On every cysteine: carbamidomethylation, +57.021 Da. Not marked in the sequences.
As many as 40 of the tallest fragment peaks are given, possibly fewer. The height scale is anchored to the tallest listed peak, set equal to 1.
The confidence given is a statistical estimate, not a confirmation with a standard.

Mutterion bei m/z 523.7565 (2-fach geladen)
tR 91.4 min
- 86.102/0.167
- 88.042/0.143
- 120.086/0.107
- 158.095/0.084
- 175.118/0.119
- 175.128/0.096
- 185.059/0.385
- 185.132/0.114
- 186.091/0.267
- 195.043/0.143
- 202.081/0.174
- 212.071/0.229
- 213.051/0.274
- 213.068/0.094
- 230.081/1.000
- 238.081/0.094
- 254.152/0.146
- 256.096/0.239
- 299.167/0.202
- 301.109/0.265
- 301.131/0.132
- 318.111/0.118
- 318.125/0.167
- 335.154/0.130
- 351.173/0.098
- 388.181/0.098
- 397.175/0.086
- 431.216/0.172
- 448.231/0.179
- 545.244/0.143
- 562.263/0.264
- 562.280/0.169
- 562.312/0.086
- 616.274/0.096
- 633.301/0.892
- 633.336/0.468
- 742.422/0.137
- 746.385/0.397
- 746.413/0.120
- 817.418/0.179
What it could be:
  DNALANLCR | high
PTMs: only the fixed ones | Theoretical neutral mass: 1045.4975 Da | Precursor error: +0.9 ppm | Share of listed intensity explained: 54% | Bond coverage: 7 of 8 | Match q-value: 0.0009 | Observed mass: 1045.498 Da | Order taken from the database: D1-N2
Peak labels:
175.118,y1
335.154,y2
448.231,y3
562.280,y4
633.301,y5
746.385,y6
817.418,y7
230.081,b2
301.109,b3
158.095,y1-NH3
318.125,y2-NH3
545.244,y4-NH3
616.274,y5-NH3
213.051,b2-NH3
397.175,b4-NH3
202.081,a2
299.167,internal NAL

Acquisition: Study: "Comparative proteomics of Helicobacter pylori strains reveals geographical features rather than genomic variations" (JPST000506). The digestion used trypsin.